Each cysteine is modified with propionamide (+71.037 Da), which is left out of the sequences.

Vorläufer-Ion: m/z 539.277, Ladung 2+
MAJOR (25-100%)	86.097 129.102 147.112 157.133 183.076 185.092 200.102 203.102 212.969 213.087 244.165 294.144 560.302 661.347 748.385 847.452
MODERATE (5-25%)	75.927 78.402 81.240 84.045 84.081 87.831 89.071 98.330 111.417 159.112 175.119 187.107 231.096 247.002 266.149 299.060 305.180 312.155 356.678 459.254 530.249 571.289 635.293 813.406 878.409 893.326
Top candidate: ETVSTTSQPK
Match probability: 99%
Alternative assignments: n/a
Modifications: none
Elemental formula: C44H76N12O19
Intensity explained: 46%
Bonds covered: 7 of 9
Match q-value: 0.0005
Protein match: tRNA wybutosine-synthesizing protein 3 homolog (TYW3, Q5E9U4)
Protein positions: 199-208
Protein's organism: Bos taurus
Matched peaks: 147.112 -> y1; 244.165 -> y2; 459.254 -> y4; 560.302 -> y5; 661.347 -> y6; 748.385 -> y7; 847.452 -> y8; 231.096 -> b2; 129.102 -> y1-H2O; 213.087 -> b2-H2O; 312.155 -> b3-H2O; 203.102 -> a2; 84.045 -> Imm-E-H2O; 84.081 -> Imm-K-NH3

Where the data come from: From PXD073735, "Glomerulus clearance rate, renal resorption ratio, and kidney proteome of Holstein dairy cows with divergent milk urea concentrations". Source species: Bos taurus. Experimental condition: strain: German Holstein; material: kidney cortex and medulla; medium: total mixed ration, 15% crude protein. Proteins were proteolysed with trypsin. Spectra were acquired on Q Exactive HF.